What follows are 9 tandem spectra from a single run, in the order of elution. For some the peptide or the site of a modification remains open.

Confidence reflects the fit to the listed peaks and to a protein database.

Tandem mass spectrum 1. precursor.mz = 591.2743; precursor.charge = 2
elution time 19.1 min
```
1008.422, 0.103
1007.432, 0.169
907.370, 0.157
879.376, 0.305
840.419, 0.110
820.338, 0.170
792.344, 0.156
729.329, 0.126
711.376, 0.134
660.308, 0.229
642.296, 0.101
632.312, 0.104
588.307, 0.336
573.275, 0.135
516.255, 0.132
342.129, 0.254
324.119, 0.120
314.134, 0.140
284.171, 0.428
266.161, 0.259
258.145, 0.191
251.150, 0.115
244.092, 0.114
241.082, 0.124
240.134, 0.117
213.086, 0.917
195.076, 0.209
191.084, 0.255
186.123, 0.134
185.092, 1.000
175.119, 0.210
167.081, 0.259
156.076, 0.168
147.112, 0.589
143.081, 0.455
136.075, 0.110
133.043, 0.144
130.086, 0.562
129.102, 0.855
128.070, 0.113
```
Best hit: [Delta:H(2)C(2)]-RGFEGSC[Carbamidomethyl]SQK
Match confidence: 65%
Assignments:
```
1008.422, 0.103 <?>
1007.432, 0.169 <?>
907.370, 0.157 <b8+>
879.376, 0.305 <a8+>
840.419, 0.110 <?>
820.338, 0.170 <b7+>
792.344, 0.156 <a7+>
729.329, 0.126 <?>
711.376, 0.134 <?>
660.308, 0.229 <b6+>
642.296, 0.101 <b6-H2O+>
632.312, 0.104 <a6+>
588.307, 0.336 <?>
573.275, 0.135 <b5+>
516.255, 0.132 <b4+>
342.129, 0.254 <?>
324.119, 0.120 <?>
314.134, 0.140 <?>
284.171, 0.428 <?>
266.161, 0.259 <?>
258.145, 0.191 <y2-NH3+>
251.150, 0.115 <?>
244.092, 0.114 <?>
241.082, 0.124 <?>
240.134, 0.117 <?>
213.086, 0.917 <?>
195.076, 0.209 <?>
191.084, 0.255 <?>
186.123, 0.134 <?>
185.092, 1.000 <?>
175.119, 0.210 <?>
167.081, 0.259 <?>
156.076, 0.168 <?>
147.112, 0.589 <y1+>
143.081, 0.455 <?>
136.075, 0.110 <?>
133.043, 0.144 <imm. C(cam)>
130.086, 0.562 <y1-NH3+>
129.102, 0.855 <y1-H2O+>
128.070, 0.113 <?>
```

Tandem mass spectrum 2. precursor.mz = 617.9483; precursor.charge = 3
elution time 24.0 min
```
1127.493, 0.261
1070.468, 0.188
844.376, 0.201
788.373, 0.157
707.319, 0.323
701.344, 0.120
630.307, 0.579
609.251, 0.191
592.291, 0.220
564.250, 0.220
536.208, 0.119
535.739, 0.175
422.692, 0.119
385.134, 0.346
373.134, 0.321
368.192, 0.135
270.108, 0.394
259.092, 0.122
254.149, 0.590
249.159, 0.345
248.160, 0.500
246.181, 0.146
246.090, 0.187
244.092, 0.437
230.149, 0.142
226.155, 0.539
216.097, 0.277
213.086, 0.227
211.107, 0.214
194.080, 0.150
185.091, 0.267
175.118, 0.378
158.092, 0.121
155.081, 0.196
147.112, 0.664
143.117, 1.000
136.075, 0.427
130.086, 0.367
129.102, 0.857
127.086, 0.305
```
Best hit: [Delta:H(2)C(2)]-VQNEEVGPEHDSQETK
Match confidence: 90%
Error: -2.8 ppm
Assignments:
```
1127.493, 0.261 <y10+>
1070.468, 0.188 <y9+>
844.376, 0.201 <y7+>
788.373, 0.157 <?>
707.319, 0.323 <y6+>
701.344, 0.120 <?>
630.307, 0.579 <?>
609.251, 0.191 <b5-NH3+>
592.291, 0.220 <y5+>
564.250, 0.220 <y10++>
536.208, 0.119 <?>
535.739, 0.175 <y9++>
422.692, 0.119 <y7++>
385.134, 0.346 <?>
373.134, 0.321 <internal NEE>
368.192, 0.135 <b3+>
270.108, 0.394 <?>
259.092, 0.122 <?>
254.149, 0.590 <b2+>
249.159, 0.345 <?>
248.160, 0.500 <y2+>
246.181, 0.146 <?>
246.090, 0.187 <?>
244.092, 0.437 <?>
230.149, 0.142 <y2-H2O+>
226.155, 0.539 <a2+>
216.097, 0.277 <?>
213.086, 0.227 <?>
211.107, 0.214 <?>
194.080, 0.150 <?>
185.091, 0.267 <?>
175.118, 0.378 <?>
158.092, 0.121 <?>
155.081, 0.196 <?>
147.112, 0.664 <y1+>
143.117, 1.000 <?>
136.075, 0.427 <?>
130.086, 0.367 <y1-NH3+>
129.102, 0.857 <y1-H2O+>
127.086, 0.305 <?>
```

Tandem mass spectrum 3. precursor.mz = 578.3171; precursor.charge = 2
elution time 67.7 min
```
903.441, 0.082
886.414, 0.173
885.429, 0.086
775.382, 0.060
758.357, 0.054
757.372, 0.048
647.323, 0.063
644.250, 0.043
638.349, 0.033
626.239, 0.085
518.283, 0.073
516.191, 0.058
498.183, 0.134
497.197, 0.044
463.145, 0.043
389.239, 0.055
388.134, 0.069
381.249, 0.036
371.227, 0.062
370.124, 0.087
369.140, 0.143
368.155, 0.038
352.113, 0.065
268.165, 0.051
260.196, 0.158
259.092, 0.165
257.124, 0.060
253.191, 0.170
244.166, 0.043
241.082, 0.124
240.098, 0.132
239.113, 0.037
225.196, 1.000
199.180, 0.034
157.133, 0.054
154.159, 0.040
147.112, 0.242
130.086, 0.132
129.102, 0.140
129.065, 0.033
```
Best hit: [Delta:H(2)C(2)]-LLQQEEEIK
Match confidence: 85%
Error: +1.2 ppm
Assignments:
```
903.441, 0.082 <y7+>
886.414, 0.173 <y7-NH3+>
885.429, 0.086 <y7-H2O+>
775.382, 0.060 <y6+>
758.357, 0.054 <y6-NH3+>
757.372, 0.048 <y6-H2O+>
647.323, 0.063 <y5+>
644.250, 0.043 <?>
638.349, 0.033 <b5+>
626.239, 0.085 <?>
518.283, 0.073 <y4+>
516.191, 0.058 <internal QEEE>
498.183, 0.134 <?>
497.197, 0.044 <?>
463.145, 0.043 <?>
389.239, 0.055 <y3+>
388.134, 0.069 <internal EEE>
381.249, 0.036 <b3+>
371.227, 0.062 <y3-H2O+>
370.124, 0.087 <internal EEE-H2O>
369.140, 0.143 <?>
368.155, 0.038 <?>
352.113, 0.065 <?>
268.165, 0.051 <?>
260.196, 0.158 <y2+>
259.092, 0.165 <internal EE>
257.124, 0.060 <internal QQ>
253.191, 0.170 <b2+>
244.166, 0.043 <?>
241.082, 0.124 <internal EE-H2O>
240.098, 0.132 <?>
239.113, 0.037 <?>
225.196, 1.000 <a2+>
199.180, 0.034 <?>
157.133, 0.054 <?>
154.159, 0.040 <?>
147.112, 0.242 <y1+>
130.086, 0.132 <y1-NH3+>
129.102, 0.140 <y1-H2O+>
129.065, 0.033 <?>
```

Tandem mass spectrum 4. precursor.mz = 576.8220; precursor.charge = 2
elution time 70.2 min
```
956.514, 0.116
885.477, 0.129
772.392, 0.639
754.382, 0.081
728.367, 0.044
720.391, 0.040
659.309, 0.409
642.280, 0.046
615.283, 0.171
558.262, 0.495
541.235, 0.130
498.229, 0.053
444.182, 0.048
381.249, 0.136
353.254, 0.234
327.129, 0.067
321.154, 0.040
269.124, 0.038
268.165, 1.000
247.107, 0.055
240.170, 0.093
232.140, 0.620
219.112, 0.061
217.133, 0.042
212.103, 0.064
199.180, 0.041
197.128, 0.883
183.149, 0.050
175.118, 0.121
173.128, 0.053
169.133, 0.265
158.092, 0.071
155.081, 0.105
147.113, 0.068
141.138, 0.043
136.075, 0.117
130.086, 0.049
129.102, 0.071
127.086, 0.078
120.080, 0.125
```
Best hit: [Delta:H(2)C(2)]-LGAILTPNDGR
Match confidence: 90%
Error: -0.4 ppm
Assignments:
```
956.514, 0.116 <y9+>
885.477, 0.129 <y8+>
772.392, 0.639 <y7+>
754.382, 0.081 <y7-H2O+>
728.367, 0.044 <?>
720.391, 0.040 <?>
659.309, 0.409 <y6+>
642.280, 0.046 <y6-NH3+>
615.283, 0.171 <?>
558.262, 0.495 <y5+>
541.235, 0.130 <y5-NH3+>
498.229, 0.053 <?>
444.182, 0.048 <y4-NH3+>
381.249, 0.136 <b4+>
353.254, 0.234 <a4+>
327.129, 0.067 <internal PND>
321.154, 0.040 <y6-H2O++>
269.124, 0.038 <?>
268.165, 1.000 <b3+>
247.107, 0.055 <?>
240.170, 0.093 <a3+>
232.140, 0.620 <y2+>
219.112, 0.061 <?>
217.133, 0.042 <?>
212.103, 0.064 <internal PN>
199.180, 0.041 <?>
197.128, 0.883 <b2+>
183.149, 0.050 <?>
175.118, 0.121 <y1+>
173.128, 0.053 <?>
169.133, 0.265 <a2+>
158.092, 0.071 <y1-NH3+>
155.081, 0.105 <?>
147.113, 0.068 <?>
141.138, 0.043 <?>
136.075, 0.117 <?>
130.086, 0.049 <?>
129.102, 0.071 <?>
127.086, 0.078 <?>
120.080, 0.125 <?>
```

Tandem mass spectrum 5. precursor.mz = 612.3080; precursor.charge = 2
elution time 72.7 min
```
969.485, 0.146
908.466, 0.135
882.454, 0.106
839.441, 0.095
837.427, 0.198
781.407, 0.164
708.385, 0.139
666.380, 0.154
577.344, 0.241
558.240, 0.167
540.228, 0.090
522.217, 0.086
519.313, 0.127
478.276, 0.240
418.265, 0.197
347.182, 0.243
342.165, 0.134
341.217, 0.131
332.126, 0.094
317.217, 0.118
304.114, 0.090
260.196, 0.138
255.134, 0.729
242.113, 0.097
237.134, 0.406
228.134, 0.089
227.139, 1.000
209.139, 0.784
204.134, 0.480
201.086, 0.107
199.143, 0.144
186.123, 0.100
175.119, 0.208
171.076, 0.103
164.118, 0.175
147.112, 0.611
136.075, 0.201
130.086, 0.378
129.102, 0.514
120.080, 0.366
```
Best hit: [Delta:H(2)C(2)]-LDSTDFTGTIK
Match confidence: 90%
Error: -5.5 ppm
Assignments:
```
969.485, 0.146 <y9+>
908.466, 0.135 <?>
882.454, 0.106 <y8+>
839.441, 0.095 <?>
837.427, 0.198 <?>
781.407, 0.164 <y7+>
708.385, 0.139 <?>
666.380, 0.154 <y6+>
577.344, 0.241 <?>
558.240, 0.167 <b5+>
540.228, 0.090 <b5-H2O+>
522.217, 0.086 <?>
519.313, 0.127 <y5+>
478.276, 0.240 <?>
418.265, 0.197 <y4+>
347.182, 0.243 <?>
342.165, 0.134 <b3+>
341.217, 0.131 <?>
332.126, 0.094 <?>
317.217, 0.118 <?>
304.114, 0.090 <internal DST>
260.196, 0.138 <y2+>
255.134, 0.729 <b2+>
242.113, 0.097 <?>
237.134, 0.406 <?>
228.134, 0.089 <?>
227.139, 1.000 <a2+>
209.139, 0.784 <?>
204.134, 0.480 <?>
201.086, 0.107 <?>
199.143, 0.144 <?>
186.123, 0.100 <?>
175.119, 0.208 <?>
171.076, 0.103 <?>
164.118, 0.175 <?>
147.112, 0.611 <y1+>
136.075, 0.201 <?>
130.086, 0.378 <y1-NH3+>
129.102, 0.514 <y1-H2O+>
120.080, 0.366 <imm. F>
```

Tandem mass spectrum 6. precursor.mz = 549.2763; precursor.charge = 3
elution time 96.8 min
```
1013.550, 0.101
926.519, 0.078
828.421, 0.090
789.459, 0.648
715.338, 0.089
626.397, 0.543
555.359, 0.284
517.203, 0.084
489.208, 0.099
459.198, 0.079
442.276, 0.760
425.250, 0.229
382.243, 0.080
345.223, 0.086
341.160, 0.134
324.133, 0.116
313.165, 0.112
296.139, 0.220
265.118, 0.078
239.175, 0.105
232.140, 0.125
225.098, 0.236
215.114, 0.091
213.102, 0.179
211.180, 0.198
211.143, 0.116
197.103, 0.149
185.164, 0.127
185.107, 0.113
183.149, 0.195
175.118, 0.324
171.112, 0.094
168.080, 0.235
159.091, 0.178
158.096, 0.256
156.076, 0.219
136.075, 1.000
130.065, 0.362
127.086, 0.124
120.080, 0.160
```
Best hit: [Delta:H(2)C(2)]-QWYESHYALPLGR
Match confidence: 85%
Error: +1.3 ppm
Assignments:
```
1013.550, 0.101 <y9+>
926.519, 0.078 <y8+>
828.421, 0.090 <?>
789.459, 0.648 <y7+>
715.338, 0.089 <?>
626.397, 0.543 <y6+>
555.359, 0.284 <y5+>
517.203, 0.084 <internal YESH>
489.208, 0.099 <?>
459.198, 0.079 <internal SHYA>
442.276, 0.760 <y4+>
425.250, 0.229 <y4-NH3+>
382.243, 0.080 <?>
345.223, 0.086 <y3+>
341.160, 0.134 <b2+>
324.133, 0.116 <b2-NH3+>
313.165, 0.112 <a2+>
296.139, 0.220 <?>
265.118, 0.078 <?>
239.175, 0.105 <?>
232.140, 0.125 <y2+>
225.098, 0.236 <internal SH>
215.114, 0.091 <y2-NH3+>
213.102, 0.179 <?>
211.180, 0.198 <?>
211.143, 0.116 <internal LP>
197.103, 0.149 <internal SH-CO>
185.164, 0.127 <?>
185.107, 0.113 <?>
183.149, 0.195 <internal LP-CO>
175.118, 0.324 <y1+>
171.112, 0.094 <internal LG>
168.080, 0.235 <?>
159.091, 0.178 <imm. W>
158.096, 0.256 <?>
156.076, 0.219 <?>
136.075, 1.000 <imm. Y>
130.065, 0.362 <?>
127.086, 0.124 <a1+>
120.080, 0.160 <?>
```

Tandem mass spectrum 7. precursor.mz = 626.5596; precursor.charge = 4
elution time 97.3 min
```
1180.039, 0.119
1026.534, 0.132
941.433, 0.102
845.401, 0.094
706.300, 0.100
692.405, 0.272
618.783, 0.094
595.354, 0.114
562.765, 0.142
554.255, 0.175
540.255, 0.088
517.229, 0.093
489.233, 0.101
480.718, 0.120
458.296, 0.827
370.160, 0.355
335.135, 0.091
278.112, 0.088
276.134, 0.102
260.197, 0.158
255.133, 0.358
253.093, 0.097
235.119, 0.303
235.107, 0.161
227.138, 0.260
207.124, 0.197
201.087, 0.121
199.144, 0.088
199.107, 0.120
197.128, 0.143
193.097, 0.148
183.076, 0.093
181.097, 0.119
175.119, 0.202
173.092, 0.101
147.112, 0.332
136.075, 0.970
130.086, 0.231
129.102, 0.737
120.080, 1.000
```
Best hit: [Delta:H(2)C(2)]-IDDFKAEDFQIEGYNPHPTIK
Match confidence: 85%
Error: +1.0 ppm
Assignments:
```
1180.039, 0.119 <?>
1026.534, 0.132 <y9+>
941.433, 0.102 <?>
845.401, 0.094 <b7+>
706.300, 0.100 <?>
692.405, 0.272 <y6+>
618.783, 0.094 <?>
595.354, 0.114 <y5+>
562.765, 0.142 <?>
554.255, 0.175 <b9++>
540.255, 0.088 <?>
517.229, 0.093 <b4+>
489.233, 0.101 <a4+>
480.718, 0.120 <b8++>
458.296, 0.827 <y4+>
370.160, 0.355 <b3+>
335.135, 0.091 <internal GYN>
278.112, 0.088 <internal YN>
276.134, 0.102 <internal FQ>
260.197, 0.158 <y2+>
255.133, 0.358 <b2+>
253.093, 0.097 <?>
235.119, 0.303 <internal PH>
235.107, 0.161 <?>
227.138, 0.260 <a2+>
207.124, 0.197 <internal PH-CO>
201.087, 0.121 <internal AE>
199.144, 0.088 <?>
199.107, 0.120 <internal PT>
197.128, 0.143 <?>
193.097, 0.148 <?>
183.076, 0.093 <internal AE-H2O>
181.097, 0.119 <internal PT-H2O>
175.119, 0.202 <?>
173.092, 0.101 <internal AE-CO>
147.112, 0.332 <y1+>
136.075, 0.970 <imm. Y>
130.086, 0.231 <y1-NH3+>
129.102, 0.737 <y1-H2O+>
120.080, 1.000 <imm. F>
```

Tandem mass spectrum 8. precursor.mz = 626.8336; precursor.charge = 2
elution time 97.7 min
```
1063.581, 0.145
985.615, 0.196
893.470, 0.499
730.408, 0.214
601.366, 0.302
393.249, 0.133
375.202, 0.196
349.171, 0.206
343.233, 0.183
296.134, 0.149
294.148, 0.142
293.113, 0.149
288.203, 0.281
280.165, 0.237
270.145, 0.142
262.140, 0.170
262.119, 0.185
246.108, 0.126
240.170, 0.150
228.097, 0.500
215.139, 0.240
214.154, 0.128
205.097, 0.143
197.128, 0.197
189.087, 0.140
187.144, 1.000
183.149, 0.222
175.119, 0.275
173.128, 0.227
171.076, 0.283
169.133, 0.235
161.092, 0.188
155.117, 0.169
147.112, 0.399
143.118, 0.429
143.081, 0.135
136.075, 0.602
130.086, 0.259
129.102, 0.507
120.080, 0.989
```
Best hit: [Delta:H(2)C(2)]-KDFINFISDK
Match confidence: 70%
Assignments:
```
1063.581, 0.145 <?>
985.615, 0.196 <?>
893.470, 0.499 <?>
730.408, 0.214 <?>
601.366, 0.302 <?>
393.249, 0.133 <?>
375.202, 0.196 <internal FIN>
349.171, 0.206 <y3+>
343.233, 0.183 <?>
296.134, 0.149 <?>
294.148, 0.142 <?>
293.113, 0.149 <?>
288.203, 0.281 <?>
280.165, 0.237 <?>
270.145, 0.142 <b2+>
262.140, 0.170 <y2+>
262.119, 0.185 <?>
246.108, 0.126 <?>
240.170, 0.150 <?>
228.097, 0.500 <?>
215.139, 0.240 <?>
214.154, 0.128 <?>
205.097, 0.143 <?>
197.128, 0.197 <?>
189.087, 0.140 <?>
187.144, 1.000 <?>
183.149, 0.222 <?>
175.119, 0.275 <?>
173.128, 0.227 <?>
171.076, 0.283 <?>
169.133, 0.235 <?>
161.092, 0.188 <?>
155.117, 0.169 <b1+>
147.112, 0.399 <y1+>
143.118, 0.429 <?>
143.081, 0.135 <?>
136.075, 0.602 <?>
130.086, 0.259 <y1-NH3+>
129.102, 0.507 <y1-H2O+>
120.080, 0.989 <imm. F>
```

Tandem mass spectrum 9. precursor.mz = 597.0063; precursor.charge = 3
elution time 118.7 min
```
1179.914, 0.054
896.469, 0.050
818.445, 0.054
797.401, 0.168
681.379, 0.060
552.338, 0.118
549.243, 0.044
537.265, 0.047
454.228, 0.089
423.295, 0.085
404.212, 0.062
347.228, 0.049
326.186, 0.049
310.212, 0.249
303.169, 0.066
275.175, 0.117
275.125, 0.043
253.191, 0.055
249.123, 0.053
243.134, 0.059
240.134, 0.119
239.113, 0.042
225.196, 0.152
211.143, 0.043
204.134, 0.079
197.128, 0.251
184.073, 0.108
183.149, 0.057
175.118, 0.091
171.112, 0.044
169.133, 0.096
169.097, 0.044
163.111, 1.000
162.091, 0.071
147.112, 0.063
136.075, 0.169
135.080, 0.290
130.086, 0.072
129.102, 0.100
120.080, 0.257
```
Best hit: [Delta:H(2)C(2)]-VAIIEELVVGYETSLK
Match confidence: 85%
Error: +2.8 ppm
Assignments:
```
1179.914, 0.054 <?>
896.469, 0.050 <y8+>
818.445, 0.054 <?>
797.401, 0.168 <y7+>
681.379, 0.060 <b6+>
552.338, 0.118 <b5+>
549.243, 0.044 <?>
537.265, 0.047 <?>
454.228, 0.089 <?>
423.295, 0.085 <b4+>
404.212, 0.062 <?>
347.228, 0.049 <y3+>
326.186, 0.049 <?>
310.212, 0.249 <b3+>
303.169, 0.066 <?>
275.175, 0.117 <?>
275.125, 0.043 <?>
253.191, 0.055 <?>
249.123, 0.053 <?>
243.134, 0.059 <?>
240.134, 0.119 <?>
239.113, 0.042 <?>
225.196, 0.152 <?>
211.143, 0.043 <?>
204.134, 0.079 <?>
197.128, 0.251 <b2+>
184.073, 0.108 <?>
183.149, 0.057 <?>
175.118, 0.091 <?>
171.112, 0.044 <?>
169.133, 0.096 <a2+>
169.097, 0.044 <?>
163.111, 1.000 <?>
162.091, 0.071 <?>
147.112, 0.063 <y1+>
136.075, 0.169 <imm. Y>
135.080, 0.290 <?>
130.086, 0.072 <y1-NH3+>
129.102, 0.100 <y1-H2O+>
120.080, 0.257 <?>
```

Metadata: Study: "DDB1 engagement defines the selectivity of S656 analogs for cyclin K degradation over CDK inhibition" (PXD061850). The biological source of the sample is Homo sapiens. The study characterises S656, a molecular glue degrader that drives CRL4-dependent degradation of cyclin K, found in a phenotypic screen of primary acute myeloid leukemia specimens. Whole-proteome mass spectrometry compared OCI-AML5 cells treated for 5 hours with 8 µM S656 or DMSO vehicle in biological triplicate. Sample details: strain: OCI-AML5; material: cells. The digest was prepared with trypsin. The instrument in this experiment was Q Exactive HF; ions were fragmented by HCD.